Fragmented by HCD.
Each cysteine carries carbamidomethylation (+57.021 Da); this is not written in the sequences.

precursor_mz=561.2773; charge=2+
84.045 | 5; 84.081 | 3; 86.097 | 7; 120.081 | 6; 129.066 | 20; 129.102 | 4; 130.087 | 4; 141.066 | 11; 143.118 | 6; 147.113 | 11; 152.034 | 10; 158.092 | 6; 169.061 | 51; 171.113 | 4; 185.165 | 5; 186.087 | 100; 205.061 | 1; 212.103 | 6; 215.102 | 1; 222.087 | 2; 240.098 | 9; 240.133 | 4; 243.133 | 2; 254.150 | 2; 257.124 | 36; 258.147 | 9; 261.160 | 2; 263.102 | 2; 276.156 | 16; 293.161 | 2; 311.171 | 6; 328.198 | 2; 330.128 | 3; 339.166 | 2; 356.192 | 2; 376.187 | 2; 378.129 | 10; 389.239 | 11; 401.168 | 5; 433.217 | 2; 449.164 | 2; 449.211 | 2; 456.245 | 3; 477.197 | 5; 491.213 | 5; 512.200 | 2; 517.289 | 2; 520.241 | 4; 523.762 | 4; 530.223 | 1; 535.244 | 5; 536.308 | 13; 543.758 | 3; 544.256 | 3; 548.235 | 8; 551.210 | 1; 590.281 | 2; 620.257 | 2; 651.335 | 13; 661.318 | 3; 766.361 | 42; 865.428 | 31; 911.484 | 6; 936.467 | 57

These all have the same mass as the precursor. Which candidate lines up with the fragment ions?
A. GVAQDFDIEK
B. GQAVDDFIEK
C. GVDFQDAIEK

Which one? B, GQAVDDFIEK. Matched ions (b and y): 6 for A, 12 for B and 3 for C.

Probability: 0.99
What each peak is: y1 = 147.113, y2 = 276.156, y3 = 389.239, y4 = 536.308, y5 = 651.335, y6 = 766.361, y7 = 865.428, y7^2+ = 433.217, y8 = 936.467, b2 = 186.087, b3 = 257.124, b4 = 356.192, y1-18 = 129.102, y1-17 = 130.087, y2-18 = 258.147, y9-18^2+ = 523.762, b2-17 = 169.061, b3-17 = 240.098, b4-17 = 339.166, a2 = 158.092, a4 = 328.198, int(AV-28) = 143.118, int(AV) = 171.113, int(VD) = 215.102, int(IE) = 243.133, int(FI) = 261.160, int(DF) = 263.102, int(VDD) = 330.128, int(DFI) = 376.187, int(DDF) = 378.129, int(AVDD) = 401.168, int(VDDF) = 477.197, int(DDFI) = 491.213, Imm-E-18 = 84.045, Imm-K-17 = 84.081, Imm-L/I = 86.097, Imm-F = 120.081